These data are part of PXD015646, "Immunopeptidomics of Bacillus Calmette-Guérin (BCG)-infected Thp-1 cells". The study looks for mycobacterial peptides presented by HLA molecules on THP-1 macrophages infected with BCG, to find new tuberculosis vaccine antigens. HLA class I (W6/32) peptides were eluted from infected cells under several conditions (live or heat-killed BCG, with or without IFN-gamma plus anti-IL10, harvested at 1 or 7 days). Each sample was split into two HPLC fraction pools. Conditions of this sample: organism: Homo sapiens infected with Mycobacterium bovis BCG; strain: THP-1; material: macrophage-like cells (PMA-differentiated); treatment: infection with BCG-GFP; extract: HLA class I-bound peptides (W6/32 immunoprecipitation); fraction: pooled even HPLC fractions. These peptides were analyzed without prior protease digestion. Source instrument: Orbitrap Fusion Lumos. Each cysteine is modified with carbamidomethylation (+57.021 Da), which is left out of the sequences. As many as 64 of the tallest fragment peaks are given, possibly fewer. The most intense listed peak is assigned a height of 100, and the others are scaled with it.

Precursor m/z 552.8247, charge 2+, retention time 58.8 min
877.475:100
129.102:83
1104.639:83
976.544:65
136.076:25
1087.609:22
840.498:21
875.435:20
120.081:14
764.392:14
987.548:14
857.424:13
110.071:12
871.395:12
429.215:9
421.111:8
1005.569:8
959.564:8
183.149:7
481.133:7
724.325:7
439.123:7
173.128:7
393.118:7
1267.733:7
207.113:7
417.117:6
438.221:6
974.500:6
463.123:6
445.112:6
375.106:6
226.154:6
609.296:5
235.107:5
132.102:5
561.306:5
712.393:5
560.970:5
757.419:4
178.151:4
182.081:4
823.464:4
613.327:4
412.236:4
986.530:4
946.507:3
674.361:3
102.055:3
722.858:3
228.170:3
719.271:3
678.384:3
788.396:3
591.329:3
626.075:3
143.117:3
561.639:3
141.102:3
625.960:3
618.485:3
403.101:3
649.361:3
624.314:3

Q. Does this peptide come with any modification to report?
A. None.

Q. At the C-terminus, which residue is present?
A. It is valine (V).

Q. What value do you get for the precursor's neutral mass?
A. 1103.635 Da, found by subtracting 1.00728 from the m/z and multiplying the difference by 2.

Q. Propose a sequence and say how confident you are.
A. {"KVLDRLDFV": "99%"}

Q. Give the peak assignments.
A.
ion	m/z
Imm-F	120.081
b2	228.170
b7-17(2+)	412.236
y5	649.361
y6	764.392
b7-17	823.464
b7	840.498
y7	877.475
y8	976.544
prec	1104.639